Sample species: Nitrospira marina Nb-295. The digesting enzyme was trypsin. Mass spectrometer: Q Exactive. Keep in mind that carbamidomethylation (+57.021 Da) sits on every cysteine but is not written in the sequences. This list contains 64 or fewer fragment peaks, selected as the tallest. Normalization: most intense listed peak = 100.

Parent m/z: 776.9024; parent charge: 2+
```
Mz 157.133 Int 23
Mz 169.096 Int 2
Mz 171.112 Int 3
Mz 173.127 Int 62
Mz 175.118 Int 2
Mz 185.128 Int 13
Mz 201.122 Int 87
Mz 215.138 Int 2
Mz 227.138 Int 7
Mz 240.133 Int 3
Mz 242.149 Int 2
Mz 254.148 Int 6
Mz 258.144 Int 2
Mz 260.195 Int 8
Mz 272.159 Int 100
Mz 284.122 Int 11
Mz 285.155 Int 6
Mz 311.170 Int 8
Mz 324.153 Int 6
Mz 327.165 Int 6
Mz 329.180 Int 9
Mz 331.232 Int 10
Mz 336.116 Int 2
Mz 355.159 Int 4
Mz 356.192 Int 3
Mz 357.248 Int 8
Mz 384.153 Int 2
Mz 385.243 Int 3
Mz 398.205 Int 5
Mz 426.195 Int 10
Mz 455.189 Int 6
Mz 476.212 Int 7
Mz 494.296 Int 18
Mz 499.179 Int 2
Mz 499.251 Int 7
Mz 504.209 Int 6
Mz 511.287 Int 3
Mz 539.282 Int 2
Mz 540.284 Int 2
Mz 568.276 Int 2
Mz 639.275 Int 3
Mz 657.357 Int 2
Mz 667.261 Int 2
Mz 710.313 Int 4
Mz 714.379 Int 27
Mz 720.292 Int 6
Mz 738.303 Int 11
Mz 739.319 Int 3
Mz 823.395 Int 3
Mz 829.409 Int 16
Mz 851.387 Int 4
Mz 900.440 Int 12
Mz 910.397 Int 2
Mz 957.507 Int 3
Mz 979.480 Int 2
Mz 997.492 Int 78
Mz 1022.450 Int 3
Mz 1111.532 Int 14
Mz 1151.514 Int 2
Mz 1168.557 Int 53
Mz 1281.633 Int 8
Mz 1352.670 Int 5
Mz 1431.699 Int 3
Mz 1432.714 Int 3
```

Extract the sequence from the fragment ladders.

For precursor m/z 776.9024 and charge 2+: neutral mass 1551.790 Da.

The y series is read from the C-terminus and starts from water plus a proton (19.018):
y2 260.195: +241.177 = perhaps K + L/I (order unknown)
y3 331.232: +71.037 = A
y4 494.296: +163.064 = Y
y5 657.357: +163.061 = Y
y6 714.379: +57.022 = G
y7 829.409: +115.030 = D
y8 900.440: +71.031 = A
y9 997.492: +97.052 = P
y10 1111.532: +114.040 = N
y11 1168.557: +57.025 = G
y12 1281.633: +113.076 = L/I
y13 1352.670: +71.037 = A
Beyond the last y ion, up to the whole peptide (MH+): 200.13 = perhaps L/I + S, or T + V (order unknown)

Stepping through the b ions from the N-terminus, beginning from a proton (1.007):
b2 201.122: +200.115 = perhaps L/I + S, or T + V (order unknown)
b3 272.159: +71.037 = A
b4 385.243: +113.084 = L/I

From these steps alone: [gap 200.115]ALGNPADGYYA[gap 241.177]. Leu and Ile weigh the same, so both are written L.

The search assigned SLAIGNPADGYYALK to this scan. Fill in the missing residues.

200.115 = SL (calculated 200.116)
241.177 = LK (calculated 241.179)
The peptide's calculated mass is 1551.793 Da.

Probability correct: 99%
Peak annotations: 260.195 -> y(2), 331.232 -> y(3), 494.296 -> y(4), 657.357 -> y(5), 714.379 -> y(6), 829.409 -> y(7), 900.440 -> y(8), 997.492 -> y(9), 499.251 -> y(9)²⁺, 1111.532 -> y(10), 1168.557 -> y(11), 1281.633 -> y(12), 1352.670 -> y(13), 201.122 -> b(2), 272.159 -> b(3), 385.243 -> b(4), 979.480 -> y(9)-H2O, 254.148 -> b(3)-H2O, 539.282 -> b(6)-NH3, 173.127 -> a(2), 357.248 -> a(4), 157.133 -> int. LA-CO, 169.096 -> int. PA, 171.112 -> int. IG, 185.128 -> int. LA, 242.149 -> int. AIG, 284.122 -> int. PAD, 285.155 -> int. IGN, 336.116 -> int. DGY, 356.192 -> int. AIGN, 384.153 -> int. GYY, 455.189 -> int. GYYA, 499.179 -> int. DGYY, 504.209 -> int. PADGY